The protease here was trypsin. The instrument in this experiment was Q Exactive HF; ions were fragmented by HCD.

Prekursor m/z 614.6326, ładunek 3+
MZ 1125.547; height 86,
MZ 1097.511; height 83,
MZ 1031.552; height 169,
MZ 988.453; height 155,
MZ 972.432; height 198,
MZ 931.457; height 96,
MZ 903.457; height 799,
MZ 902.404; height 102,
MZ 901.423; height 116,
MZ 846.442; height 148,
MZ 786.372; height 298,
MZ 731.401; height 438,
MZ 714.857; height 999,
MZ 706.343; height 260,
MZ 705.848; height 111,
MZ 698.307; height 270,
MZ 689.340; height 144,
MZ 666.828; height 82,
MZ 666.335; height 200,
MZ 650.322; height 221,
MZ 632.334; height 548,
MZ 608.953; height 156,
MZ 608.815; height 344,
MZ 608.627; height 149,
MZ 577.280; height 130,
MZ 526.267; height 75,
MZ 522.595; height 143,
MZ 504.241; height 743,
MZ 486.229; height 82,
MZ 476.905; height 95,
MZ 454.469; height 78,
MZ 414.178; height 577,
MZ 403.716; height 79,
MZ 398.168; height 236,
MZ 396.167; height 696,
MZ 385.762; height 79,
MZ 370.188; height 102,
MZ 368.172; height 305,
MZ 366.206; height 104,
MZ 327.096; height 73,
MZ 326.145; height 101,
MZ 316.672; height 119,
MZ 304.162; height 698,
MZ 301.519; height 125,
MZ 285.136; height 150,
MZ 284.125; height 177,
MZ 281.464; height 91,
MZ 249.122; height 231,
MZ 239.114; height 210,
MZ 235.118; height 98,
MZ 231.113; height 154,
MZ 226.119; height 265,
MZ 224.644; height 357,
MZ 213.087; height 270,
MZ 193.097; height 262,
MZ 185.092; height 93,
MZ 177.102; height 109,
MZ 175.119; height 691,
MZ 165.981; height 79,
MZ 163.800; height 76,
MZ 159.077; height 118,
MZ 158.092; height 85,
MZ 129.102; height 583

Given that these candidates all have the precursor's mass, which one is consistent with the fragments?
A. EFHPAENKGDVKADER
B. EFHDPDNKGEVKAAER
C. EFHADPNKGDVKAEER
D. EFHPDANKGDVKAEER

Answer: D (EFHPDANKGDVKAEER).

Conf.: confident, 99%
Matched peaks:
mz,ion
175.119,y1+
304.162,y2+
504.241,y4+
632.334,y5+
316.672,y5++
731.401,y6+
366.206,y6++
846.442,y7+
903.457,y8+
1031.552,y9+
608.815,y11++
666.335,y12++
714.857,y13++
476.905,y13+++
522.595,y14+++
414.178,b3+
158.092,y1-NH3+
486.229,y4-H2O+
705.848,y13-H2O++
706.343,y13-NH3++
396.167,b3-H2O+
249.122,a2+
608.627,precursor-H2O+++
608.953,precursor-NH3+++
185.092,internal PD-CO
213.087,internal PD
235.118,internal HP
284.125,internal PDA
285.136,internal FH
398.168,internal PDAN